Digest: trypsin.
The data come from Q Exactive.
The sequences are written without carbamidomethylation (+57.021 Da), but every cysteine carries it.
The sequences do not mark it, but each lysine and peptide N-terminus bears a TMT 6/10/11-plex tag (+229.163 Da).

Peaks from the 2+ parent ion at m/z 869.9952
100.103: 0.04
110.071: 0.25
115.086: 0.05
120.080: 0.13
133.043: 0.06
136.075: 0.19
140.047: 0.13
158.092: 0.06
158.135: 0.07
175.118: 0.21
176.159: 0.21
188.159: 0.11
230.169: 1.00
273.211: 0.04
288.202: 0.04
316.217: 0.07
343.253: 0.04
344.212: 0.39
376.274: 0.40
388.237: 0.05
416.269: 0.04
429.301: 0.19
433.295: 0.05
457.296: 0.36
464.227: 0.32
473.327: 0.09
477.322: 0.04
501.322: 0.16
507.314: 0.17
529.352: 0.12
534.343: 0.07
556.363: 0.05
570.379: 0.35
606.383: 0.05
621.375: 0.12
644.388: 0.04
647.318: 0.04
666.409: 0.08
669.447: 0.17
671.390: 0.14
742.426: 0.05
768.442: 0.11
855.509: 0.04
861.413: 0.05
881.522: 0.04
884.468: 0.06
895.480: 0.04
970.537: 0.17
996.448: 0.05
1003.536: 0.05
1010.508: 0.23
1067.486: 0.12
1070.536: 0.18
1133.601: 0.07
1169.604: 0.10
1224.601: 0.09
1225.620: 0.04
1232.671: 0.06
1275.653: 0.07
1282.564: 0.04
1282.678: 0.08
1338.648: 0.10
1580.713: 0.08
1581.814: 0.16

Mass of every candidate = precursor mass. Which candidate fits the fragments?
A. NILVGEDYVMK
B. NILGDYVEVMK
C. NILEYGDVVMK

Answer: A
For the b and y ions, the match counts are 15 for A, 11 for B and 10 for C.

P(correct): 99%
Peaks accounted for: 376.274 (y1) | 507.314 (y2) | 606.383 (y3) | 884.468 (y5) | 1070.536 (y7) | 1169.604 (y8) | 1282.678 (y9) | 344.212 (b1) | 457.296 (b2) | 570.379 (b3) | 669.447 (b4) | 855.509 (b6) | 970.537 (b7) | 1133.601 (b8) | 1232.671 (b9) | 316.217 (a1) | 429.301 (a2) | 136.075 (immonium Y) | 230.169 (intact tag)